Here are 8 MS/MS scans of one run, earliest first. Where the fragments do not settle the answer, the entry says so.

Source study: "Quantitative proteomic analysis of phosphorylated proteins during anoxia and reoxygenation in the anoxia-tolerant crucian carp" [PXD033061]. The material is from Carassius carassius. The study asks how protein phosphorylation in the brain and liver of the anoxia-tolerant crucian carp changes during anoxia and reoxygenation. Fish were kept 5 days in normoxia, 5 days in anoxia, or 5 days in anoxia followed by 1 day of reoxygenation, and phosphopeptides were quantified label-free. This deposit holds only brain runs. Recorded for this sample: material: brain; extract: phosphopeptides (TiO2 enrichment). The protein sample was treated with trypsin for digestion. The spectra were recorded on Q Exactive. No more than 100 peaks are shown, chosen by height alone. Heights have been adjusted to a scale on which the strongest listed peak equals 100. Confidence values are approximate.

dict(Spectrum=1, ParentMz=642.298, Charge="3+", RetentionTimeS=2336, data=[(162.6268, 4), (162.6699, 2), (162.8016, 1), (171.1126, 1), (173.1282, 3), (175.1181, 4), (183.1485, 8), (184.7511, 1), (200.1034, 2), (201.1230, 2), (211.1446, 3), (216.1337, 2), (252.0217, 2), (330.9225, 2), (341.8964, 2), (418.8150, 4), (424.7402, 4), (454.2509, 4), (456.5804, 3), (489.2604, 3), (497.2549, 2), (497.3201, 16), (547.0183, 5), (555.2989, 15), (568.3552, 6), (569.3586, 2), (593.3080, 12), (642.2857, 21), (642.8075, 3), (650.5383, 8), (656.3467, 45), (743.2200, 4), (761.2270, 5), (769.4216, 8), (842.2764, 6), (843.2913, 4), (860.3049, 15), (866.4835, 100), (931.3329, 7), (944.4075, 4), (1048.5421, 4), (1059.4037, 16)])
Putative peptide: KSS(ph)MC(cam)SVAQPLTTAAHR - medium; KSSMC(cam)S(ph)VAQPLTTAAHR - very low; KS(ph)SMC(cam)SVAQPLTTAAHR - very low
Positional isomers that this scan does not fully resolve.
Protein match: MTSS1-like protein isoform X1 (LOC113051319, A0A6P6KF68)
Fragment matches (first sequence): [(866.4835, "y8"), (656.3467, "y6"), (1059.4037, "b9"), (860.3049, "b7"), (555.2989, "y5"), (769.4216, "y7"), (183.1485, "int. PL-CO"), (931.3329, "b8"), (761.2270, "b6"), (454.2509, "y4"), (424.7402, "y8-H2O^2"), (743.2200, "b6-H2O"), (1048.5421, "y10-NH3"), (175.1181, "y1"), (489.2604, "y9-NH3^2"), (211.1446, "int. PL"), (200.1034, "int. AQ"), (216.1337, "b2"), (171.1126, "int. VA")]

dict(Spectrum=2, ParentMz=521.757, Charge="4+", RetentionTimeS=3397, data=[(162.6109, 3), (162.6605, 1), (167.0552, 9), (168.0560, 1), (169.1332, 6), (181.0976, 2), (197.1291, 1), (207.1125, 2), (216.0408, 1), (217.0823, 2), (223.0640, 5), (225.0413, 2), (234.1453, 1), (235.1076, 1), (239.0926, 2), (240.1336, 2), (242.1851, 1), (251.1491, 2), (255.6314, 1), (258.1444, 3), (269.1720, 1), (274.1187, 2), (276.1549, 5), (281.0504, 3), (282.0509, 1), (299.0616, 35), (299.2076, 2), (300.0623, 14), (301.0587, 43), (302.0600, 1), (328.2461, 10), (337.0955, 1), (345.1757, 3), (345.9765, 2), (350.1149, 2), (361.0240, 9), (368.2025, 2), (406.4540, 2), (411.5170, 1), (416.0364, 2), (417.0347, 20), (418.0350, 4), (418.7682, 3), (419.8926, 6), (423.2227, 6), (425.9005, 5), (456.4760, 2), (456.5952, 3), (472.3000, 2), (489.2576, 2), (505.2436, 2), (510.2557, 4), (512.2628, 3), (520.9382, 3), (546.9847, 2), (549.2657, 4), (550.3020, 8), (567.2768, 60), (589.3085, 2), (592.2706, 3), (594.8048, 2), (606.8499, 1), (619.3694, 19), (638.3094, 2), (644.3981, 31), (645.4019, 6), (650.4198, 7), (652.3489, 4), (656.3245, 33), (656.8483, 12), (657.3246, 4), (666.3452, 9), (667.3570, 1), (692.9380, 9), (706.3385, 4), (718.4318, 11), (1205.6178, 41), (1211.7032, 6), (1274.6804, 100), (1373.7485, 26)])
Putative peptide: ESLKTDPNRLS(ph)PVGSFEK - medium; ESLKT(ph)DPNRLSPVGSFEK - very low
Positional isomers that this scan does not fully resolve.
Fragment matches (first sequence): [(567.2768, "y5"), (656.3245, "b6-H2O"), (656.8483, "y12-H3PO4^2"), (666.3452, "y6"), (423.2227, "y3"), (276.1549, "y2"), (657.3246, "b6-H2O+i"), (510.2557, "y4"), (549.2657, "y5-H2O"), (512.2628, "b9-H2O^2"), (258.1444, "y2-H2O"), (345.1757, "int. KTD"), (368.2025, "int. PNR"), (217.0823, "b2"), (255.6314, "y4^2")]

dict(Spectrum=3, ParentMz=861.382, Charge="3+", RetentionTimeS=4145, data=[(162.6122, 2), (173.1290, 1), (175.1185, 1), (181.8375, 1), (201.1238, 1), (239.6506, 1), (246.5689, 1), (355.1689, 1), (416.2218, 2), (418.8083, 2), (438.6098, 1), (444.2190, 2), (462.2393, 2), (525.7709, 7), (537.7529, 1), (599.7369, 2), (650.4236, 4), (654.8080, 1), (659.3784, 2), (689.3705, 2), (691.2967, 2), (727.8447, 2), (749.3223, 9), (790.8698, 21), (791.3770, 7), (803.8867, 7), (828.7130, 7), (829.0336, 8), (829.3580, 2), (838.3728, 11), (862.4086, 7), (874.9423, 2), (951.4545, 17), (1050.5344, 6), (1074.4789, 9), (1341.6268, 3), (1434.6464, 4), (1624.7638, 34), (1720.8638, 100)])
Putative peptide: ARTDHGAEIVYQS(ph)PDISMDGSPR - fairly high
Chemical formula: C104H165N32O41PS
Fragment matches: [(951.4545, "b9"), (838.3728, "b8"), (1074.4789, "y10"), (749.3223, "y7"), (828.7130, "p-H3PO4^3"), (525.7709, "b10^2"), (1050.5344, "b10"), (1434.6464, "y13-H3PO4"), (1341.6268, "b12"), (416.2218, "y4"), (444.2190, "b4"), (537.7529, "y10^2"), (175.1185, "y1"), (355.1689, "b7^2")]

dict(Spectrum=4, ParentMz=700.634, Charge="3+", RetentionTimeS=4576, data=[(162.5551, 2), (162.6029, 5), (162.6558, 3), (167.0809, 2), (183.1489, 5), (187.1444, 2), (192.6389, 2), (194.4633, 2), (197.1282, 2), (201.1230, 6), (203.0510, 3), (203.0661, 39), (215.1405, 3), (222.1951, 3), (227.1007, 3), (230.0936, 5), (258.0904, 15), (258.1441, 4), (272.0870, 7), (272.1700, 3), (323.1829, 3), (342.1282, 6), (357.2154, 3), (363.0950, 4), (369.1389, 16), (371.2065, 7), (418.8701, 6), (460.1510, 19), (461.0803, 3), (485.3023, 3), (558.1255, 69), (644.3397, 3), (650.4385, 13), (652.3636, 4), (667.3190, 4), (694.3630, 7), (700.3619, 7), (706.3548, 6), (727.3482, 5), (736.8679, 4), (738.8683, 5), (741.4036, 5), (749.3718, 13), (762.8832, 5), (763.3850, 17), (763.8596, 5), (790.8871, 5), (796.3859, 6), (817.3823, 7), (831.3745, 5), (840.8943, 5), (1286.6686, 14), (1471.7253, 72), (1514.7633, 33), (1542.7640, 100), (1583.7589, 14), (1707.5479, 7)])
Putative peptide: KVEYWHTLTQQGAPC(cam)S(ph)D - fairly high
Chemical formula: C88H131N24O32PS
Fragment matches: [(1542.7640, "b13"), (1471.7253, "b12"), (558.1255, "y4"), (203.0661, "y2-H3PO4"), (1514.7633, "a13"), (460.1510, "y4-H3PO4"), (763.3850, "b13-NH3^2"), (258.0904, "int. PC(cam)"), (1286.6686, "b10"), (706.3548, "b5"), (762.8832, "b13-H2O^2"), (230.0936, "int. PC(cam)-CO"), (363.0950, "y3-H3PO4"), (461.0803, "y3"), (357.2154, "b3"), (215.1405, "int. TL"), (187.1444, "int. TL-CO"), (197.1282, "int. TL-H2O")]

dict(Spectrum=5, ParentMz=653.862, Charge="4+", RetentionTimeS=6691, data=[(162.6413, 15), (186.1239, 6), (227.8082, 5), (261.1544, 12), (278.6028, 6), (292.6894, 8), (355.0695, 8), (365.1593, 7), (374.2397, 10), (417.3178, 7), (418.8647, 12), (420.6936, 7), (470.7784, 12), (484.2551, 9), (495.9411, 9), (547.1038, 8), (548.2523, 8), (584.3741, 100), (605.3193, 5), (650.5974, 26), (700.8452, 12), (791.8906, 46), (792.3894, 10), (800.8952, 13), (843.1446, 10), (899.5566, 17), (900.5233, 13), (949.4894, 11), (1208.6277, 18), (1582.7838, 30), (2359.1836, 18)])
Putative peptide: VRRPERPNS(ph)LDLSITTLPLLGGK - fairly high
Chemical formula: C111H195N34O36P
Protein match: receptor protein serine/threonine kinase (LOC113050799, A0A6P6KC11)
Fragment matches: [(584.3741, "y6"), (791.8906, "b13-H2O^2"), (1582.7838, "b13-H2O"), (899.5566, "y9"), (800.8952, "b13^2"), (700.8452, "b11^2"), (261.1544, "y3"), (949.4894, "b16-H2O^2"), (792.3894, "b13-H2O^2+i"), (374.2397, "y4"), (292.6894, "y6^2"), (186.1239, "y2-H2O")]

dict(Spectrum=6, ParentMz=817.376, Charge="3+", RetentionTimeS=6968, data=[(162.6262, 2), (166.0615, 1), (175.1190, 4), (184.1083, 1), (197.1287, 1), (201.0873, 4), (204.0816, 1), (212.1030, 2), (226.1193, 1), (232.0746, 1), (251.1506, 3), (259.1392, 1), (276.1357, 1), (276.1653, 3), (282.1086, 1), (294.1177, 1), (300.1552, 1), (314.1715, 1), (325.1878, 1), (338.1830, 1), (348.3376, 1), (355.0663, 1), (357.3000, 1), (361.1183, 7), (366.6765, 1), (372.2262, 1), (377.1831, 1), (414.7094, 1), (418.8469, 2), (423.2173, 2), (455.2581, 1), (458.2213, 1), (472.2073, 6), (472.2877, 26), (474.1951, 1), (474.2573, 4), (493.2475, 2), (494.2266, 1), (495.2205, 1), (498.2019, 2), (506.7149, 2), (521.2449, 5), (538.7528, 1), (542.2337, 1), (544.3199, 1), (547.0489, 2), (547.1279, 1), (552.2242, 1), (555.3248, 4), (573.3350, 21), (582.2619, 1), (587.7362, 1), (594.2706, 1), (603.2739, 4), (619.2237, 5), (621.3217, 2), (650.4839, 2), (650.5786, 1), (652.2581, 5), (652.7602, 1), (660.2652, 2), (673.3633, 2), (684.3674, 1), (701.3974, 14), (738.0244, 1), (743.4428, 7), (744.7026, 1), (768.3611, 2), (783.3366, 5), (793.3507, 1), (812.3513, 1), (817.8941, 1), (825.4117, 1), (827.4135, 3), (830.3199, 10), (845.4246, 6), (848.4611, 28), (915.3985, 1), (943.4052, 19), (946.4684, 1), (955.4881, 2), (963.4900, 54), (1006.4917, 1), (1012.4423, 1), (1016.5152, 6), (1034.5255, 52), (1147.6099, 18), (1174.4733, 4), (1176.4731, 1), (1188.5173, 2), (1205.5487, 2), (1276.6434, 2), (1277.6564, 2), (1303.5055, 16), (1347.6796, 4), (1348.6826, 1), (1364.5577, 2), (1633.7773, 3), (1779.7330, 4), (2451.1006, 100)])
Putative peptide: LHSS(ph)NPNLC(cam)AELADFQTPVTR - fairly high; LHS(ph)SNPNLC(cam)AELADFQTPVTR - very low
Positional isomers that this scan does not fully resolve.
Chemical formula: C101H161N30O37PS
Protein match: Oxysterol-binding protein (LOC113053492, A0A6P6KPW9)
Fragment matches (first sequence): [(963.4900, "y8"), (1034.5255, "y9"), (848.4611, "y7"), (472.2877, "y4"), (573.3350, "y5"), (943.4052, "b8"), (1147.6099, "y10"), (1303.5055, "b11"), (701.3974, "y6"), (830.3199, "b7"), (361.1183, "int. C(cam)AE"), (472.2073, "b8^2"), (1016.5152, "y9-H2O"), (845.4246, "b8-H3PO4"), (521.2449, "b5-H3PO4"), (652.2581, "b11^2"), (619.2237, "b5"), (603.2739, "b11-H3PO4^2"), (1347.6796, "y12"), (1174.4733, "b10"), (201.0873, "int. AE"), (555.3248, "y5-H2O"), (175.1190, "y1"), (251.1506, "b2"), (276.1653, "y2"), (1276.6434, "y11"), (1205.5487, "b11-H3PO4"), (1277.6564, "y11+i"), (212.1030, "int. NP"), (423.2173, "b8-H3PO4^2"), (314.1715, "int. AEL"), (946.4684, "y8-NH3"), (552.2242, "b9^2"), (684.3674, "y6-NH3"), (455.2581, "y4-NH3"), (232.0746, "int. C(cam)A"), (300.1552, "int. LAD"), (538.7528, "b10-H3PO4^2"), (587.7362, "b10^2"), (652.7602, "b11^2+i"), (338.1830, "b3"), (325.1878, "int. PNL"), (377.1831, "int. FQT"), (276.1357, "int. FQ"), (366.6765, "b7-H3PO4^2"), (197.1287, "int. PV"), (204.0816, "int. C(cam)A-CO"), (1348.6826, "y12+i"), (259.1392, "y2-NH3"), (184.1083, "int. NP-CO")]

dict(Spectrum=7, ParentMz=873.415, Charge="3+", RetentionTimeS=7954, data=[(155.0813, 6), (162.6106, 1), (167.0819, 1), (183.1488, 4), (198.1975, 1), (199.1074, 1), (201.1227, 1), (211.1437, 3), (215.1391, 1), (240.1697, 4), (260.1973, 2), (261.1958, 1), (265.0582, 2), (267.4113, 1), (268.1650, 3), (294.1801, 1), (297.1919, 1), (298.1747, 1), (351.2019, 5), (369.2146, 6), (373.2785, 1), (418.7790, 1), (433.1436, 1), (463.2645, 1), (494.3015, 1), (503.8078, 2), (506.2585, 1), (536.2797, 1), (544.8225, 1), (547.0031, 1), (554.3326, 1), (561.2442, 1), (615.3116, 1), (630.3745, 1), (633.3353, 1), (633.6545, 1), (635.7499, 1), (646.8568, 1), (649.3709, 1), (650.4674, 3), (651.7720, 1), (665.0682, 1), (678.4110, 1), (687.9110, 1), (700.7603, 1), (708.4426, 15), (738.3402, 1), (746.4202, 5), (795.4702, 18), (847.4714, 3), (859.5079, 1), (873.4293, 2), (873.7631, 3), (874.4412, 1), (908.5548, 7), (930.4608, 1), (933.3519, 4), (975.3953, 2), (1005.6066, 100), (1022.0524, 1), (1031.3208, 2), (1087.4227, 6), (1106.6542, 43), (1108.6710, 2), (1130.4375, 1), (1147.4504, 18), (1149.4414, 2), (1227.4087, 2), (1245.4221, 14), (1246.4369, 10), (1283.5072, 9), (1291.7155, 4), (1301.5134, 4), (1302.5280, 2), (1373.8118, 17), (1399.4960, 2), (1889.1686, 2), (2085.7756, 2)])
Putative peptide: (ac)-AT(ph)PS(ph)PAKSMGDPGITPLSPTHILK - very low; (ac)-ATPS(ph)PAKS(ph)MGDPGITPLSPTHILK - very low; (ac)-AT(ph)PSPAKS(ph)MGDPGITPLSPTHILK - very low
Positional isomers that this scan does not fully resolve.
Protein match: Heat shock 70 kDa protein 12A (LOC113094563, A0A6P6P5I0)
Fragment matches (first sequence): [(1005.6066, "y9"), (1106.6542, "y10"), (1147.4504, "b11-H3PO4"), (795.4702, "y7"), (1373.8118, "y13"), (708.4426, "y6"), (1245.4221, "b11"), (908.5548, "y8"), (155.0813, "int. PG"), (369.2146, "int. PGIT"), (1301.5134, "b13-H3PO4"), (183.1488, "int. PL-CO"), (268.1650, "int. PGI"), (211.1437, "int. PL"), (1227.4087, "b11-H2O"), (1399.4960, "b13"), (1302.5280, "b13-H3PO4+i"), (260.1973, "y2"), (975.3953, "b9-H3PO4"), (265.0582, "int. PS(ph)"), (678.4110, "y13-H2O^2"), (630.3745, "y12-NH3^2"), (494.3015, "y9-H2O^2"), (1022.0524, "y20-NH3^2"), (298.1747, "int. PLS"), (561.2442, "int. PS(ph)PAK"), (544.8225, "y10-H2O^2"), (633.3353, "int. PLSPTH"), (201.1227, "int. LS"), (373.2785, "y3"), (297.1919, "y5-H2O^2"), (433.1436, "int. PS(ph)PA"), (199.1074, "int. TP"), (215.1391, "int. IT")]

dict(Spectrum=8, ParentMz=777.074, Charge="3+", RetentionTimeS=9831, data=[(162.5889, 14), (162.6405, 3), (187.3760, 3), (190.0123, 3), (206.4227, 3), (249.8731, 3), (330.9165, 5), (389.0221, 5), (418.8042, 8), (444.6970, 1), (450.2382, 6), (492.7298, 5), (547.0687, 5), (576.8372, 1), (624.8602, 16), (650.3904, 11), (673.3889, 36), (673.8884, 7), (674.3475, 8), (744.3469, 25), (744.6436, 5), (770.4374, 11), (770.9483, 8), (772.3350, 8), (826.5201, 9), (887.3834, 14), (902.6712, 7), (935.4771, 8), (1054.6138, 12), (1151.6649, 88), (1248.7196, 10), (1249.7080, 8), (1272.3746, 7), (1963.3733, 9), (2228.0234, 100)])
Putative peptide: ELSPS(ph)PVPPPPPPMPSLLQLR - low; ELS(ph)PSPVPPPPPPMPSLLQLR - low
Positional isomers that this scan does not fully resolve.
Protein match: Osteoclast-stimulating factor 1 (LOC113044175, A0A6P6JIX8)
Fragment matches (first sequence): [(1151.6649, "y10"), (673.3889, "y12^2"), (624.8602, "y11^2"), (887.3834, "b8"), (1054.6138, "y9"), (770.4374, "y14^2"), (1248.7196, "y11"), (826.5201, "y7"), (772.3350, "b7-H2O"), (673.8884, "y12^2+i")]